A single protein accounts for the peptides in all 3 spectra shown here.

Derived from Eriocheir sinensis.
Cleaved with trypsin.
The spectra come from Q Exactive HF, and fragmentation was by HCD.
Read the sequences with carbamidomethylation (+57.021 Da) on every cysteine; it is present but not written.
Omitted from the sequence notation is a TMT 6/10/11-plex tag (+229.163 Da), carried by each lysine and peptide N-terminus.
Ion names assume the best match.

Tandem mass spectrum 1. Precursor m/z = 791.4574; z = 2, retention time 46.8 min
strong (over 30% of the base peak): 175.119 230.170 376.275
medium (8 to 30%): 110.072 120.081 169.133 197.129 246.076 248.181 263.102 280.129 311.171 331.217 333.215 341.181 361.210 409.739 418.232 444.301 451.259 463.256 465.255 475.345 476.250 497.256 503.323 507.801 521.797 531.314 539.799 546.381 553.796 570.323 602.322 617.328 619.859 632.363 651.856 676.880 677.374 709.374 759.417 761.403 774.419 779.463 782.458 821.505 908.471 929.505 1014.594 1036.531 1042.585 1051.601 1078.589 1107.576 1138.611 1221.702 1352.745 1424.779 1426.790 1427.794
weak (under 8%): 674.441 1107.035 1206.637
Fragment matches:
376.275  y(1) +K
475.345  y(2) +V
546.381  y(3) +A
674.441  y(4) +Q
821.505  y(5) +F
1051.601  y(7) +TE
1221.702  y(9) +GL
361.210  b(1) +M
418.232  b(2) +G
531.314  b(3) +L
632.363  b(4) +T
761.403  b(5) +E
908.471  b(6) +F
1036.531  b(7) +Q
1107.576  b(8) +A
1206.637  b(9) +V
333.215  a(1)
503.323  a(3)
782.458  p-18(2+)
120.081  imm. F
230.170  intact tag
Candidate: MGLTEFQAVK
Conf.: 0.99

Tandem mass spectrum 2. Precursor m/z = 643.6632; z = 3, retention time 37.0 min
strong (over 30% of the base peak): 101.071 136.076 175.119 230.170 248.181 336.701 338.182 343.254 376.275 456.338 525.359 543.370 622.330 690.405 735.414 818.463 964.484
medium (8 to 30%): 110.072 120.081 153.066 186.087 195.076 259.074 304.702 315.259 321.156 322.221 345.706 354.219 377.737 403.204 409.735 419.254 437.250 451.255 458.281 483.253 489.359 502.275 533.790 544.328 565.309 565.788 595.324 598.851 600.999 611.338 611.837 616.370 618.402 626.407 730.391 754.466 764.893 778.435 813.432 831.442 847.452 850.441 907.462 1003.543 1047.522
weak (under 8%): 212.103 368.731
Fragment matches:
175.119  y(1) +R
338.182  y(2) +Y
437.250  y(3) +V
565.309  y(4) +Q
622.330  y(5) +G
735.414  y(6) +L
850.441  y(7) +D
907.462  y(8) +G
964.484  y(9) +G
343.254  b(1) +I
456.338  b(2) +I
543.370  b(3) +S
690.405  b(4) +M(+15.99)
818.463  b(5) +Q
321.156  y(2)-17
1047.522  y(10)-64
525.359  b(3)-18
626.407  b(4)-64
754.466  b(5)-64
315.259  a(1)
186.087  internal-GQ
101.071  imm. Q
136.076  imm. Y
230.170  intact tag
Candidate: IISM(+15.99)QM(+15.99)GGDLGQVYR
Conf.: 0.99

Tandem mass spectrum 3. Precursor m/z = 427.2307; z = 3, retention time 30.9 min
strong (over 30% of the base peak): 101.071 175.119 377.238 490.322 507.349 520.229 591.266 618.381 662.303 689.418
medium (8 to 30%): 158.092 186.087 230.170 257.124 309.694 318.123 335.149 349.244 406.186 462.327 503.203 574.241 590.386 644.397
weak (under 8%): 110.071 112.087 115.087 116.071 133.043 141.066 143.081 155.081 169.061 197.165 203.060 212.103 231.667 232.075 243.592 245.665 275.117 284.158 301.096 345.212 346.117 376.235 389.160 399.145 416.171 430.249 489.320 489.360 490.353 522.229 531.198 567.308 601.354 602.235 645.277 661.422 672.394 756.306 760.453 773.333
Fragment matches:
175.119  y(1) +R
335.149  y(2) +C
406.186  y(3) +A
520.229  y(4) +N
591.266  y(5) +A
662.303  y(6) +A
377.238  b(1) +F
490.322  b(2) +L
618.381  b(3) +Q
689.418  b(4) +A
760.453  b(5) +A
158.092  y(1)-17
318.123  y(2)-17
389.160  y(3)-17
503.203  y(4)-17
574.241  y(5)-17
645.277  y(6)-17
773.333  y(7)-17
601.354  b(3)-17
672.394  b(4)-17
349.244  a(1)
462.327  a(2)
590.386  a(3)
661.422  a(4)
115.087  internal-AA-28
143.081  internal-AA
186.087  internal-AN
232.075  internal-AC
257.124  internal-AAN
346.117  internal-NAC
101.071  imm. Q
112.087  imm. R-17
133.043  imm. C(cam)
230.170  intact tag
Candidate: FLQAANACR
Conf.: 0.99

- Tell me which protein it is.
  Arginine kinase (Q9NH48).

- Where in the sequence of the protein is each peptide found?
  FLQAANACR (194-202), IISMQMGGDLGQVYR (230-244), MGLTEFQAVK (331-340).

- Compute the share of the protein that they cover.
  A total of 34 of 357 residues (10%).